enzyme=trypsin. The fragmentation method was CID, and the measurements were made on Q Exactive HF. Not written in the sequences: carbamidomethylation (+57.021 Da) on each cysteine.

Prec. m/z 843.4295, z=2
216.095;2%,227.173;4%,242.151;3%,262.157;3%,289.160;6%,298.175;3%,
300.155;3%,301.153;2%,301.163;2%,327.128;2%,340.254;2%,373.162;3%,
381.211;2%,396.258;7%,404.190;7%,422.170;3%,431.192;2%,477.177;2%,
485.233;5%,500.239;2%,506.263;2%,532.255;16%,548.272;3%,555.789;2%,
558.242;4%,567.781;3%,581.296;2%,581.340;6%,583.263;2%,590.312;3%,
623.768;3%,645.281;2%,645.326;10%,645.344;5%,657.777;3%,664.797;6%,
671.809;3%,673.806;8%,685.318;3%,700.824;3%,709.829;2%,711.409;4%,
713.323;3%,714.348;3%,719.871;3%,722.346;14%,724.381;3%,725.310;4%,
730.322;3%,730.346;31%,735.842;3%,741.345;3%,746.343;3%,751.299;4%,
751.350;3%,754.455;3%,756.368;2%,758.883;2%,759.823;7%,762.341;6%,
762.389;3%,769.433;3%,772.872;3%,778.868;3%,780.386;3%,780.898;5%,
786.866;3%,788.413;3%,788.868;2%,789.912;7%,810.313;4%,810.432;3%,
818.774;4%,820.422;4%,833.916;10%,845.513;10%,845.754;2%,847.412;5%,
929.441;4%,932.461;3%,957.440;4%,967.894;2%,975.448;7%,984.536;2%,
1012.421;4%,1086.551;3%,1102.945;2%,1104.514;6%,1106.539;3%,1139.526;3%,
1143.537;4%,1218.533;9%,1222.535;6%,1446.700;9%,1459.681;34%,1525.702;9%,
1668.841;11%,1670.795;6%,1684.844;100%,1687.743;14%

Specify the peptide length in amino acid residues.
A total of 14 residues.

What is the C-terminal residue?
R, arginine.

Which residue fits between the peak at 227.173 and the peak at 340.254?
The residue matching the gap of 113.081 is leucine or isoleucine (L/I), residue mass 113.084.

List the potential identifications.
LLLQDQENSLQDNR (high, 99%)

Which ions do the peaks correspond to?
- 289.160: y2
- 404.190: y3
- 532.255: y4
- 645.326: y5
- 975.448: y8
- 1218.533: y10
- 673.806: y11^2
- 1459.681: y12
- 730.346: y12^2
- 227.173: b2
- 340.254: b3
- 711.409: b6
- 714.348: y6-H2O
- 957.440: y8-H2O
- 664.797: y11-H2O^2
- 485.233: LQDQ internal

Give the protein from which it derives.
PHD finger protein 3 (Phf3, B2RQG2), residues 1574 to 1587.